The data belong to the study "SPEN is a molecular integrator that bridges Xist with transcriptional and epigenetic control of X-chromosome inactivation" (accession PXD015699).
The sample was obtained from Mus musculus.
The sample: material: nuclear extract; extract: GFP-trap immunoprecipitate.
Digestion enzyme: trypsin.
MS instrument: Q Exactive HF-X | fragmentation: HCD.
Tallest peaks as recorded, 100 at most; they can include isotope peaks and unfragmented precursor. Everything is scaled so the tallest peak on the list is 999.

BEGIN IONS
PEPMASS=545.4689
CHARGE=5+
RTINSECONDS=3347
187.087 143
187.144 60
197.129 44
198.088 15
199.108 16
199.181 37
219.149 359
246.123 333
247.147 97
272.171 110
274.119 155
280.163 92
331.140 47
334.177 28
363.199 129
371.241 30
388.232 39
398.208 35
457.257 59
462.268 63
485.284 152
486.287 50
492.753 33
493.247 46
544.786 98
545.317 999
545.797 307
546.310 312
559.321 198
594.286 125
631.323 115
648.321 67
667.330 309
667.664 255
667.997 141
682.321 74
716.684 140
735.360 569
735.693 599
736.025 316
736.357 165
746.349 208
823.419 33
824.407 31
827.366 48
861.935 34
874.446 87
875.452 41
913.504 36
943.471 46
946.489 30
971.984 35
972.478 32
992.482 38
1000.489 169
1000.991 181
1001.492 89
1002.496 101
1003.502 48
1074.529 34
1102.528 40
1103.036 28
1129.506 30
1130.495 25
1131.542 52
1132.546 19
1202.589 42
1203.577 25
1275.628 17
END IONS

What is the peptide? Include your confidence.
- VFSWGFGGYGRLGHAEQKDEMVPR [99%]

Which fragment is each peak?
197.129: int VP, 219.149: a2+, 246.123: int SW-CO, 247.147: b2+, 272.171: y2+, 274.119: int SW, 331.140: int SWG, 334.177: b3+, 371.241: y3+, 492.753: y8-H2O++, 493.247: y8-NH3++, 631.323: y5+, 648.321: y17+++, 667.330: y18+++, 667.664: y18+++ 13C, 667.997: y18+++ 13C2, 735.360: y20+++, 735.693: y20+++ 13C, 736.025: y20+++ 13C2, 736.357: y20+++ 13C3, 746.349: y6+, 861.935: y15++, 874.446: y7+, 875.452: y7+ 13C, 943.471: y16++, 971.984: y17++, 972.478: y17++ 13C, 1000.489: y18++, 1000.991: y18++ 13C, 1001.492: y18++ 13C2, 1002.496: y8+, 1003.502: y8+ 13C, 1102.528: y20++, 1103.036: y20++ 13C, 1131.542: y9+, 1132.546: y9+ 13C, 1202.589: y10+

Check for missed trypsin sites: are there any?
2 found, after R11 and K18.

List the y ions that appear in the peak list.
y2, y3, y5, y6, y7, y8, y9, y10, y15, y16, y17, y18 and y20.